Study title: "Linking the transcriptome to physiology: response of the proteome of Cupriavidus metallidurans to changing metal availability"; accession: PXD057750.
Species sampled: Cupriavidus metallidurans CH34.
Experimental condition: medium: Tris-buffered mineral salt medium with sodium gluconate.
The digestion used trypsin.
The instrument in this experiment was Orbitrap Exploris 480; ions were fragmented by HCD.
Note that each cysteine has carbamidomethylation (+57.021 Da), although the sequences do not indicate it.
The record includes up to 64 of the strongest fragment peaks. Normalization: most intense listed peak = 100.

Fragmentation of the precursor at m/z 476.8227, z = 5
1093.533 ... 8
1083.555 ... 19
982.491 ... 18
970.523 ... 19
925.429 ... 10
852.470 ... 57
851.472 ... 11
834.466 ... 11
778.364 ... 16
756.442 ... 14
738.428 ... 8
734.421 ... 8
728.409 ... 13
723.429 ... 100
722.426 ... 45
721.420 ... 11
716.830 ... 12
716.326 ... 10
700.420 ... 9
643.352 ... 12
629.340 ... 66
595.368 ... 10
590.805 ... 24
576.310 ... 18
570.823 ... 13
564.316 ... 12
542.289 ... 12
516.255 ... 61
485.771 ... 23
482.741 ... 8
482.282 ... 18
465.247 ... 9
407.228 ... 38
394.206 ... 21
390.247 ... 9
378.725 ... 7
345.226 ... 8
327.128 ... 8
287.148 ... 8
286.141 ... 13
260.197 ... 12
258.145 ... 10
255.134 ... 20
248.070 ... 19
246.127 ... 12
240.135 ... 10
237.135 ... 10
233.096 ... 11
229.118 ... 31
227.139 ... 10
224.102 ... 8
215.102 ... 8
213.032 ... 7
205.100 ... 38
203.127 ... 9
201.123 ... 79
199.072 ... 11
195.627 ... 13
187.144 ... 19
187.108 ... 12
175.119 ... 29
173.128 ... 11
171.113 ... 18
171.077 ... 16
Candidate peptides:
  TMSCIGSIVHMTHFSDADSKR [fairly confident, 90%]
Modified residues: only the fixed ones
Formula: C98H158N30O33S3
Theoretical neutral mass: 2379.0770 Da
Intensity explained: 14%
Bond coverage: 7 of 20
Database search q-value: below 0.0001
Protein match: Alanine racemase (alr, Q1LNJ3)
Position in protein: 147-167
Species: Cupriavidus metallidurans
Precursor neutral mass: 2379.077 Da
Residues whose order the peaks leave open: T1-M2, S3-V9, H10-H13, S15-D16, A17-D18, S19-K20
Matched peaks: a2 (205.100), y1 (175.119), y5 (576.310), y7 (778.364), y3++ (195.627), y12++ iso1 (716.830), b2 (233.096), y12++ (716.326), y8 (925.429), y3 (390.247)
Further peaks fit a co-eluting peptide: FRPDLVPTEEELHAVR (4+), giving y3 (345.226), y4 (482.282), b4 (516.255), y5 (595.368), b5 (629.340), b6 (728.409), y8 (982.491)